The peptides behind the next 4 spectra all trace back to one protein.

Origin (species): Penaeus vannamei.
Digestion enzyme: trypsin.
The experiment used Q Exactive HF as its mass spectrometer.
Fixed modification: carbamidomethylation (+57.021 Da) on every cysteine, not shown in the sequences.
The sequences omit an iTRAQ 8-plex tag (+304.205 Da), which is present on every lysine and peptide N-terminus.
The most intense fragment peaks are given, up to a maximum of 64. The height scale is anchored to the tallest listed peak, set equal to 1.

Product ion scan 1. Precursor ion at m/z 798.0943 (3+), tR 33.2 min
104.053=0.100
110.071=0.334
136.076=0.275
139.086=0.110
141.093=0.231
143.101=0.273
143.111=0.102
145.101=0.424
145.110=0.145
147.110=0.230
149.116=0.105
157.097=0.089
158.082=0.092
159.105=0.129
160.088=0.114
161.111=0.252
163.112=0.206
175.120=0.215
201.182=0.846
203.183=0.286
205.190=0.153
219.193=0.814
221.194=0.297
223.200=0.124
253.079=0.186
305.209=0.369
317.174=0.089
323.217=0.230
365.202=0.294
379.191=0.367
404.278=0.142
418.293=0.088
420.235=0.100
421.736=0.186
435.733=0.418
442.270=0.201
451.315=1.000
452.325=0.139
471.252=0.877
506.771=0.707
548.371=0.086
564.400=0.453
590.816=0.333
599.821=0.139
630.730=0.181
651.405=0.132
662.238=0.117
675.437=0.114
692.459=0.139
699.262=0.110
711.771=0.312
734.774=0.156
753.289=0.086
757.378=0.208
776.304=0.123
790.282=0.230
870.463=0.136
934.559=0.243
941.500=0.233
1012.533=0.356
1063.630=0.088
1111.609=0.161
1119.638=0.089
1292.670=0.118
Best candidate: HGEEIAAVSMENQQLK - firm
Fragment ions: 451.315: y1; 564.400: y2; 692.459: y3; 934.559: y5; 442.270: b1; 757.378: b4; 379.191: b4^2; 870.463: b5; 435.733: b5^2; 941.500: b6; 471.252: b6^2; 1012.533: b7; 506.771: b7^2; 1111.609: b8; 599.821: b9^2; 675.437: y3-NH3; 590.816: b9-H2O^2; 104.053: imm. M; 110.071: imm. H

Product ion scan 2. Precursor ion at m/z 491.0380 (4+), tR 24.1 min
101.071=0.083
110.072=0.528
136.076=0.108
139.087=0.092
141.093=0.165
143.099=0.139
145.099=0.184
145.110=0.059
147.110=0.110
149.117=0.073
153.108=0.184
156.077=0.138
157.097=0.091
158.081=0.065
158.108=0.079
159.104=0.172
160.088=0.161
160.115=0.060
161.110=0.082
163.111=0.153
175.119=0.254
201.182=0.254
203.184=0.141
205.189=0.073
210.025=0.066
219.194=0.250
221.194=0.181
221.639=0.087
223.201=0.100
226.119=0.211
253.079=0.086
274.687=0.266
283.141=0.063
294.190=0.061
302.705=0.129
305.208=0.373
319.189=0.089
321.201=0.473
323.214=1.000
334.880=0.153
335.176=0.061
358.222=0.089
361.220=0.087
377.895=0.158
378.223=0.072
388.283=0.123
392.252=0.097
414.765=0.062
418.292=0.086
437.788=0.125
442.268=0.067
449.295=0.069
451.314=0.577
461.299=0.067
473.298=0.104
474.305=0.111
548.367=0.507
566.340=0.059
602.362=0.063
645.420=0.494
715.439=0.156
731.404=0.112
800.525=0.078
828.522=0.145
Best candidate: HKQEVEQLSVR - firm
Fragment ions: 175.119: y1; 361.220: y3; 474.305: y4; 602.362: y5; 731.404: y6; 442.268: b1; 221.639: b1^2; 437.788: b2^2; 334.880: b3^3; 566.340: b4^2; 377.895: b4^3; 101.071: imm. Q; 110.072: imm. H

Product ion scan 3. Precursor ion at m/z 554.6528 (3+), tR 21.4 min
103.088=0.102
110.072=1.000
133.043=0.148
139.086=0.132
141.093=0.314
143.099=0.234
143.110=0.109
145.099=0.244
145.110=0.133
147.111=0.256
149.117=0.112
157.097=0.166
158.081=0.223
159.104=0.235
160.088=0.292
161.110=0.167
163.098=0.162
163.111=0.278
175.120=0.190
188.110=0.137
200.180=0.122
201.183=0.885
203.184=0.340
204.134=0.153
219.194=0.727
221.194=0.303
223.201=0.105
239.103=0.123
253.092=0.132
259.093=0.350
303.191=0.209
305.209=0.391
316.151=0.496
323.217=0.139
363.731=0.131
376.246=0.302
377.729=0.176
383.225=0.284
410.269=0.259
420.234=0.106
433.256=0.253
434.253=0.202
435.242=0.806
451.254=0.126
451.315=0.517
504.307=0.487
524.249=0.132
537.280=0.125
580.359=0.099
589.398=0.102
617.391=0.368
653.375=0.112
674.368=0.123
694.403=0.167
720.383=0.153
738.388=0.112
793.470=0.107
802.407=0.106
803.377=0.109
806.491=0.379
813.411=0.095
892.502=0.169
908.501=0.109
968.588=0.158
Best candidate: AQLHDVNEK - firm
Fragment ions: 451.315: y1; 580.359: y2; 694.403: y3; 793.470: y4; 908.501: y5; 376.246: b1; 504.307: b2; 617.391: b3; 377.729: b4^2; 435.242: b5^2; 589.398: a3; 110.072: imm. H

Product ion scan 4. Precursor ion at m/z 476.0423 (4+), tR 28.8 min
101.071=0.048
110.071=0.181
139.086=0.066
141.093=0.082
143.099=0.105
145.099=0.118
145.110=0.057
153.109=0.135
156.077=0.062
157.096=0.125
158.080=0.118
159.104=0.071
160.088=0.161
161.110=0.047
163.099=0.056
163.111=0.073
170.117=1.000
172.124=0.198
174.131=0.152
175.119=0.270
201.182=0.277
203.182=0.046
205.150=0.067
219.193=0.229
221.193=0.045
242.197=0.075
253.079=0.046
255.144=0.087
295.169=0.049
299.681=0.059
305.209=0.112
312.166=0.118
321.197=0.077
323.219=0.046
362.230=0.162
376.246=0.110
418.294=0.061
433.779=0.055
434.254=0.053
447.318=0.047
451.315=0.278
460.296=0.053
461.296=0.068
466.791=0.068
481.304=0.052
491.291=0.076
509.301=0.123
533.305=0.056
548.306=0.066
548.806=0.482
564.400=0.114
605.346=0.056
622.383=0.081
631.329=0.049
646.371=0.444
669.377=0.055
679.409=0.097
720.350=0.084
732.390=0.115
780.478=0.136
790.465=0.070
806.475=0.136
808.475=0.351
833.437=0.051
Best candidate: EKDDLQLK - firm
Fragment ions: 451.315: y1; 564.400: y2; 434.254: b1; 433.779: b2^2; 491.291: b3^2; 548.806: b4^2; 605.346: b5^2; 669.377: b6^2; 509.301: y6-H2O^2; 101.071: imm. Q; 305.209: tag ion

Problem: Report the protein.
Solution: Putative GRIP1-associated protein 1-like (C7M84_023546, A0A3R7QYE0).

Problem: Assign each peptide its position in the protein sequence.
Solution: EKDDLQLK (127-134), HKQEVEQLSVR (177-187), HGEEIAAVSMENQQLK (188-203), AQLHDVNEK (204-212).

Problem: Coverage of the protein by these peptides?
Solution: That is 44 of 548 residues, so 8%.